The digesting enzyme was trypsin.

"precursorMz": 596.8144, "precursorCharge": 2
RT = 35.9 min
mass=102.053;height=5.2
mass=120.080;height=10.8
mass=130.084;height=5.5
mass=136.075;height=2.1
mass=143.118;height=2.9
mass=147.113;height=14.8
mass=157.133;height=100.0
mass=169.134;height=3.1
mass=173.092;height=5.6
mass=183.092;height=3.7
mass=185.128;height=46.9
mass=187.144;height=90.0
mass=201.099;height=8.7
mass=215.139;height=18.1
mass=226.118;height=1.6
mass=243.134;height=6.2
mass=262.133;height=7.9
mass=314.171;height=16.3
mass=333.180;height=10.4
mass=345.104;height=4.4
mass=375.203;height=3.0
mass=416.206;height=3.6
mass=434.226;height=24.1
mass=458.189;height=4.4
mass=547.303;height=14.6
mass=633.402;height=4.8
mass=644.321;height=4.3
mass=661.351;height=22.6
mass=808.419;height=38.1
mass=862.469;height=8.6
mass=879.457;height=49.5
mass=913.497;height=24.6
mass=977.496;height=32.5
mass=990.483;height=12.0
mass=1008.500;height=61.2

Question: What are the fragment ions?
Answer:
147.113	y1 +K
333.180	y3 +AD
434.226	y4 +T
547.303	y5 +L
661.351	y6 +N
808.419	y7 +F
879.457	y8 +A
1008.500	y9 +E
185.128	b2 +AL
314.171	b3 +E
644.321	y6-NH3
990.483	y9-H2O
157.133	a2
173.092	internal-TA
187.144	internal-LT-CO
215.139	internal-LT
243.134	internal-LE
375.203	internal-FNL
120.080	imm. F

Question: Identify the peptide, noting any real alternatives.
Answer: ALEAFNLTADK
ID confidence: 99%